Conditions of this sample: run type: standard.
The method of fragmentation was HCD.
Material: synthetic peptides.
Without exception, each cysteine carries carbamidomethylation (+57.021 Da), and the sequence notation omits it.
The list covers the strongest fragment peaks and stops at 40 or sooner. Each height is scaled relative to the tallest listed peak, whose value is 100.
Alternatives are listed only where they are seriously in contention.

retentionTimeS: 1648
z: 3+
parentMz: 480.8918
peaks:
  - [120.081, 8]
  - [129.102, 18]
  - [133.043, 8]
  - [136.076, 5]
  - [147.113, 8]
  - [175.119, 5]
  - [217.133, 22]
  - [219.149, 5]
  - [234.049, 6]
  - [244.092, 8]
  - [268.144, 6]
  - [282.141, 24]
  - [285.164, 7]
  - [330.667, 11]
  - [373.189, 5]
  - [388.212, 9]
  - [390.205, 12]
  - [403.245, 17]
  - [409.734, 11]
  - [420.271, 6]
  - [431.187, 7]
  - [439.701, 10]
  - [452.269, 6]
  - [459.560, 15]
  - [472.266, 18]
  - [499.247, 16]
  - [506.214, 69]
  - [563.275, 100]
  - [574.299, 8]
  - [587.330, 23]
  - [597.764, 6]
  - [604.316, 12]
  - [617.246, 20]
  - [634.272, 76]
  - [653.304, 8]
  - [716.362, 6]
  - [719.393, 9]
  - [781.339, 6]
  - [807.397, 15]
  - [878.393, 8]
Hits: {"RFVCPFQGCNR": 0.99}
Calculated monoisotopic mass: 1439.6551 Da; Intensity explained: 61%; Bonds covered: 6 of 10; Observed mass: 1439.654 Da; Residues the ladder does not order: R1-V3, G8-N10
Annotation:
ion	m/z
Imm-F	120.081
Imm-C(cam)	133.043
y1	175.119
b4 2+	282.141
b5 2+	330.667
int. PFQ	373.189
b3	403.245
y7-NH3 2+	431.187
y7 2+	439.701
y4	506.214
b4	563.275
y5-NH3	617.246
y5	634.272
y6	781.339
b6	807.397
y7	878.393